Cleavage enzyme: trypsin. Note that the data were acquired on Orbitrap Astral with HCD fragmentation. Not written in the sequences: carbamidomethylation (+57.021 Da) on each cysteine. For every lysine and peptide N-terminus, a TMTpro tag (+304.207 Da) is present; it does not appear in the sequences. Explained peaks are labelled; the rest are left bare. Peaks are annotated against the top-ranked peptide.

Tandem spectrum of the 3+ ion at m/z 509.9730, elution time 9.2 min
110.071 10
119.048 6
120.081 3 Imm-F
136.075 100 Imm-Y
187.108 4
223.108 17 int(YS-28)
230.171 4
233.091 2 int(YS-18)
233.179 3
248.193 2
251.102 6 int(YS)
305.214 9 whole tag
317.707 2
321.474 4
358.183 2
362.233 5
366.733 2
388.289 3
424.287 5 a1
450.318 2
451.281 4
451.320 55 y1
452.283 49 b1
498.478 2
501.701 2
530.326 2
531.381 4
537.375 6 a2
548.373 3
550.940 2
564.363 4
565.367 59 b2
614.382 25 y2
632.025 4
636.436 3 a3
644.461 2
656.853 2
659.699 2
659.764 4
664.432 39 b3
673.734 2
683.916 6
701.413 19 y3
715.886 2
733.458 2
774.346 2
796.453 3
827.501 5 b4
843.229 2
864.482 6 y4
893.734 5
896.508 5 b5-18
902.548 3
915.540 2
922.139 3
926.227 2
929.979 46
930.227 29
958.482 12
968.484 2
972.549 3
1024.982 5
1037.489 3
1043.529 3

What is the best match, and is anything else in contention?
{"FIVYSYK": "99%"}